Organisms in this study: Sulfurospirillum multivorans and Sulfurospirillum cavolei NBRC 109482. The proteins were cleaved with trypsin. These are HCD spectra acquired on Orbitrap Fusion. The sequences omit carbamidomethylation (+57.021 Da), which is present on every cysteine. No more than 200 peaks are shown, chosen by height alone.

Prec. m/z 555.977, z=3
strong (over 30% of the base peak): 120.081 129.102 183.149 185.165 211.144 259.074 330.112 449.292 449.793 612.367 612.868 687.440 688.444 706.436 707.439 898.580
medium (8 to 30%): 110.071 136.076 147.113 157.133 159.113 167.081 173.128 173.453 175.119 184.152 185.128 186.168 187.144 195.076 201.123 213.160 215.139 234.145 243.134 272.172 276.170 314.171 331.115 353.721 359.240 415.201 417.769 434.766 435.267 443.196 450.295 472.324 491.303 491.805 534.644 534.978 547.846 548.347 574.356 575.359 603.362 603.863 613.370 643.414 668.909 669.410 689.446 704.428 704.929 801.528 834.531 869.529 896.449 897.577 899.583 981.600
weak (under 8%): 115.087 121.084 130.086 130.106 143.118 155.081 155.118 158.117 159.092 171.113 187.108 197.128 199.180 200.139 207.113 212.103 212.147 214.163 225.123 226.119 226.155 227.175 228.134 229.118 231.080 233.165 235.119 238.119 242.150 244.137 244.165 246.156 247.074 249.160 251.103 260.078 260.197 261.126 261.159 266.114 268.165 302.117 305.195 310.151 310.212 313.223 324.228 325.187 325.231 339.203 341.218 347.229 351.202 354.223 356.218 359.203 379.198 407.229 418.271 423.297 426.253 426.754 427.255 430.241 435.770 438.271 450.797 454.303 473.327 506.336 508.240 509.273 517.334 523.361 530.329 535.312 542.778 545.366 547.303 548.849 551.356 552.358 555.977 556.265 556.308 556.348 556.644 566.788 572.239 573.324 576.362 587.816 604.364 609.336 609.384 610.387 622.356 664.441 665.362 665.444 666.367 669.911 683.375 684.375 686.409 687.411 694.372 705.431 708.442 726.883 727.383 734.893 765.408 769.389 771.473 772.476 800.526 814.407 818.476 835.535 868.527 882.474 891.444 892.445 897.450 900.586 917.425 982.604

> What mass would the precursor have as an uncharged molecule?
Computed: 1664.909 Da. Method: (m/z − 1.00728) × 3.

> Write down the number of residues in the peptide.
14 residues.

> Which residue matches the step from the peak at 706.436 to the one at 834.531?
gap=128.095; residue=lysine (K); residue mass=128.095

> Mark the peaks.
y1 at 175.119, y2 at 246.156, y3 at 359.240, y4 at 472.324, y5 at 609.384, y5(2+) at 305.195, y6 at 706.436, y6(2+) at 353.721, y7 at 834.531, y7(2+) at 417.769, y8 at 981.600, y8(2+) at 491.303, y9(2+) at 547.846, y10(2+) at 612.367, y11(2+) at 668.909, y12(2+) at 704.428, b2 at 259.074, b3 at 330.112, b4 at 443.196, b5 at 572.239, y10-H2O(2+) at 603.362, b2-CH4SO at 195.076, b3-CH4SO at 266.114, b4-CH4SO at 379.198, b5-CH4SO at 508.240, a2 at 231.080, a3 at 302.117, a4 at 415.201, prec-CH4SO(3+) at 534.644, prec(3+) at 555.977, internal ALE at 314.171, internal LEL at 356.218, internal ALEL at 427.255, immonium H at 110.071, immonium F at 120.081, immonium F 13C at 121.084, b2 13C at 260.078, b3 13C at 331.115, y6(2+) 13C at 354.223, y7(2+) 13C at 418.271, y4 13C at 473.327, y8(2+) 13C at 491.805, prec-CH4SO(3+) 13C at 534.978, prec-CH4SO(3+) 13C2 at 535.312, y9(2+) 13C at 548.347, y9(2+) 13C2 at 548.849, prec(3+) 13C at 556.308, prec(3+) 13C2 at 556.644, y10-H2O(2+) 13C at 603.863, y10-H2O(2+) 13C2 at 604.364, y5 13C at 610.387, y10(2+) 13C at 612.868, y10(2+) 13C2 at 613.370, y11(2+) 13C at 669.410, y11(2+) 13C2 at 669.911, y12(2+) 13C at 704.929, y12(2+) 13C2 at 705.431, y6 13C at 707.439, y6 13C2 at 708.442, y7 13C at 835.535, y8 13C at 982.604

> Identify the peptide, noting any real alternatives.
(pyro)-QM(ox)ALELFKPHLLAR
Confidence in the match: near certain
Probable co-eluting peptide: VLPILGGIISK, 2+, precursor 555.37. Ions: y1 at 147.113, b2 at 213.160, y2 at 234.145, b3 at 310.212, y3 at 347.229, b4 at 423.297, y5 at 517.334, y6 at 574.356, y7 at 687.440, y8 at 800.526, y9 at 897.577